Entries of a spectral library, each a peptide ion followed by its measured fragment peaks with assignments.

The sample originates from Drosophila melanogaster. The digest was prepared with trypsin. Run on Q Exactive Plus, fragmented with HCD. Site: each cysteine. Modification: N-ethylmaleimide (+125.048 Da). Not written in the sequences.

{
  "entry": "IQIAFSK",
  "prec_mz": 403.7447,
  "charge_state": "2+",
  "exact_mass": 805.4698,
  "mz": [60.045, 69.071, 70.066, 72.082, 74.061, 84.045, 84.082, 86.061, 86.097, 90.095, 101.072, 102.056, 110.072, 120.081, 128.107, 129.103, 131.118, 136.076, 137.117, 147.113, 155.127, 157.134, 173.129, 175.119, 185.128, 211.181, 221.129, 225.124, 229.155, 234.145, 242.150, 252.180, 338.195, 381.213, 435.235, 452.251, 551.328, 565.335, 676.367, 693.395],
  "rel": [27, 30, 78, 141, 38, 38, 50, 29, 999, 34, 31, 44, 51, 195, 31, 96, 107, 51, 50, 55, 31, 33, 67, 40, 44, 27, 27, 46, 35, 64, 115, 51, 27, 42, 27, 53, 27, 117, 35, 35],
  "ann": ["Imm-S", "", "", "", "", "Imm-Q-NH3", "Imm-K-NH3", "", "Imm-L/I", "", "Imm-Q", "", "", "Imm-F", "", "y1-H2O", "", "", "", "y1", "", "int IA-CO", "", "", "int IA", "", "", "b2-NH3", "", "y2", "b2", "", "y6-H2O++", "y3", "", "y4", "", "y5", "y6-NH3", "y6"]
}
Certainty: 0.99

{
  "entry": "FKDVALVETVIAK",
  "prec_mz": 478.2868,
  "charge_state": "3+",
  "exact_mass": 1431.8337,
  "mz": [102.056, 120.081, 129.103, 130.087, 136.076, 147.113, 157.134, 185.128, 185.165, 201.124, 213.160, 218.150, 229.119, 267.158, 276.171, 286.140, 312.156, 323.700, 330.166, 331.234, 391.198, 395.264, 399.224, 425.240, 430.303, 442.230, 527.320, 531.351, 542.333, 555.314, 561.304, 642.383, 646.393, 656.376, 660.394, 662.340, 674.388, 741.451, 759.462, 773.456],
  "rel": [148, 557, 271, 75, 102, 186, 70, 125, 122, 230, 88, 428, 131, 152, 72, 129, 145, 108, 156, 316, 83, 147, 138, 69, 159, 102, 79, 519, 74, 87, 464, 226, 78, 265, 999, 100, 804, 79, 417, 117],
  "ann": ["Imm-E", "Imm-F", "y1-H2O", "y1-NH3", "", "y1", "int AL-CO", "int AL", "int LV-CO", "y2-NH3", "int LV", "y2", "int VE", "", "b2", "int DVA", "int VET-H2O", "", "int VET", "y3", "b3", "", "int DVAL", "", "y4", "", "", "y5", "", "", "b5", "y6-H2O", "a6", "b6-H2O", "y6", "", "b6", "y7-H2O", "y7", "b7"]
}
Certainty: 0.99